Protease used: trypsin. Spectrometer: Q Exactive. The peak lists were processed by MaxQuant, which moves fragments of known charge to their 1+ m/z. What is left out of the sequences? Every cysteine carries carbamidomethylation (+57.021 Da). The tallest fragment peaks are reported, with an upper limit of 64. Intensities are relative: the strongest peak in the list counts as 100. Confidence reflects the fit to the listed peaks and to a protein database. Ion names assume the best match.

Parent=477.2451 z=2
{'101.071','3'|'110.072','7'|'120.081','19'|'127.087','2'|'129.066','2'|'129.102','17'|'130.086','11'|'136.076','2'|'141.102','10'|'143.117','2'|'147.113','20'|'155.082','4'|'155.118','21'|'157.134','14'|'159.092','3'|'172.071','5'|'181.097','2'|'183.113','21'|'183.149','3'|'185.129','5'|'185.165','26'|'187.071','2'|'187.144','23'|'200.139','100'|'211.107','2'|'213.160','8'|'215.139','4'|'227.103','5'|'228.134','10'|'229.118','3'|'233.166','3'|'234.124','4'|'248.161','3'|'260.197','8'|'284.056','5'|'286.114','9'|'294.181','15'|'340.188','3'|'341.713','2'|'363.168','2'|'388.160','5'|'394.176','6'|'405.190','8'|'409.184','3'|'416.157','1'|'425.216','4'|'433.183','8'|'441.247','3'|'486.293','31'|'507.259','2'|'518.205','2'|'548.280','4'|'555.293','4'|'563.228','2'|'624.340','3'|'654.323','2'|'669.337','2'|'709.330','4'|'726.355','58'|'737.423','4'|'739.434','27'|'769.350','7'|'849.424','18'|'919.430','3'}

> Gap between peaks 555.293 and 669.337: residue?
The residue matching the gap of 114.044 is asparagine (N), residue mass 114.043.

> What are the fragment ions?
147.113 y1 +K, 294.181 y2 +F, 441.247 y3 +F, 555.293 y4 +N, 669.337 y5 +N, 726.355 y6 +G, 228.134 b2 +NI, 129.102 y1-H2O, 130.086 y1-NH3, 709.330 y6-NH3, 211.107 b2-NH3, 200.139 a2, 286.114 GNN internal, 409.184 NFF internal, 433.183 GNNF internal, 120.081 imm F

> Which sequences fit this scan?
NIGNNFFK
Match probability: 0.99

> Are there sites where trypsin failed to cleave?
No.